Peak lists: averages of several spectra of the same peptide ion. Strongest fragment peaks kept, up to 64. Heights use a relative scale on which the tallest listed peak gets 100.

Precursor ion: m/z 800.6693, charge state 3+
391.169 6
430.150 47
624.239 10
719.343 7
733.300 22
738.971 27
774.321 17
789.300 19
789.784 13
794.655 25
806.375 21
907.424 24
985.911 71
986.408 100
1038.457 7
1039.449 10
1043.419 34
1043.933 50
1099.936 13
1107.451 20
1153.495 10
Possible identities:
  GEQDPYYHEQDMTSQTVEDK, high, 99%
Mods: none
Elemental formula: C100H146N26O41S
Monoisotopic mass: 2398.9859 Da
Cleavages seen: 10 of 19
What each peak is: y3 = 391.17, y6 = 719.34, y7 = 806.38, y8 = 907.42, y9 = 1038.46, y10 = 1153.50, y13++ = 774.32, y16++ = 985.91, y17++ = 1043.42, y18++ = 1107.45, b4 = 430.15, b10++ = 624.24, precursor-H2O+++ = 794.66, y16++ isotope = 986.41, y17++ isotope = 1043.93

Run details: The sample was taken from Zea mays. MS2 fragmentation method: CID.